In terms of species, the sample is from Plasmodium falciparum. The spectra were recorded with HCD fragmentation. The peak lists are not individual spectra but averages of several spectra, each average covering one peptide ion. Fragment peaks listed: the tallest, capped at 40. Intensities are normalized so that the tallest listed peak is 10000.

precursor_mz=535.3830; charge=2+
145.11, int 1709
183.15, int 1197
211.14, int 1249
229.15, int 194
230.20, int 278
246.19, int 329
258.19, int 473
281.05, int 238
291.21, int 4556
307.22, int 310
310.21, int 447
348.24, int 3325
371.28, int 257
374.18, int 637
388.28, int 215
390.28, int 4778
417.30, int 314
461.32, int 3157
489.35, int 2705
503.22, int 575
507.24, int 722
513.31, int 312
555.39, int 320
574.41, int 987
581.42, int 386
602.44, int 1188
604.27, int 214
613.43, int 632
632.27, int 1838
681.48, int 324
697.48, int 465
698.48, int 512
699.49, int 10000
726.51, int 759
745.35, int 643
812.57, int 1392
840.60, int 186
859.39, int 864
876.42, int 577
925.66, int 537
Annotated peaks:
y1 +K[iTRAQ4plex]: 291.21
y2 +V: 390.28
y3 +V: 489.35
y4 +L: 602.44
y5 +P: 699.49
y6 +I: 812.57
b1 +[iTRAQ4plex]-I: 258.19
b2 +I: 371.28
b4 +PL: 581.42
a1: 230.20
internal IP-CO: 183.15
internal IP: 211.14
internal PLV: 310.21
intact tag: 145.11
Peptide call: [iTRAQ4plex]-IIPLVVK[iTRAQ4plex]
Estimated confidence: confident
Alternatives: none found
Elemental formula: C47[13C]6H96N10[15N]2O10 | Theoretical neutral mass: 1068.7514 Da | Intensity explained: 61% | Cleavages seen: 6 of 6 | Order not fixed by the main ion series: none